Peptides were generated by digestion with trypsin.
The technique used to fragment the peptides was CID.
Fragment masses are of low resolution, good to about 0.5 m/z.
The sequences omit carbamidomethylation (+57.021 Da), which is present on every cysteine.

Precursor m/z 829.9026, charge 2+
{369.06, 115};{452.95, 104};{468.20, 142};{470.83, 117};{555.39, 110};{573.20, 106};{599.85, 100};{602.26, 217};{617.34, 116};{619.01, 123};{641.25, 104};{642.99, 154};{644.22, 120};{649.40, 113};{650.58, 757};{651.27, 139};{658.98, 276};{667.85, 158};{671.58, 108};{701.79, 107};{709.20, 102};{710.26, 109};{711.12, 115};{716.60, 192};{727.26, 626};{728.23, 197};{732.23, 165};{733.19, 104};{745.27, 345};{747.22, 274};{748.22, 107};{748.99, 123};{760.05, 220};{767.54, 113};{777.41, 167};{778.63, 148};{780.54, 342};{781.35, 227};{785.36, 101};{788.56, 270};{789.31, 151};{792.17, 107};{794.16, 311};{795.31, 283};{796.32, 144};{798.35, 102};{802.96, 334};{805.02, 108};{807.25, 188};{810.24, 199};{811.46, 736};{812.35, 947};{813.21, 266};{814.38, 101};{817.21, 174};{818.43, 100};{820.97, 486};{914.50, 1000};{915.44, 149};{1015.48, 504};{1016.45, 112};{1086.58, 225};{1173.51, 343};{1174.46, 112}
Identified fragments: 617.34 is y6 | 914.50 is y9 +PTV | 1015.48 is y10 +T | 1086.58 is y11 +A | 1173.51 is y12 +S | 573.20 is b5 | 745.27 is b7 +AT | 369.06 is b3-18 | 468.20 is b4-18 | 727.26 is b7-18 | 820.97 is p-18^2+ | 915.44 is y9 isotope | 1016.45 is y10 isotope | 1174.46 is y12 isotope
Possible peptides: {"EEQVSATPTVDAGQAR": "probable"}
Mods: none | Precursor mass error: -0.1 ppm | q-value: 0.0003 | Measured neutral mass: 1657.791 Da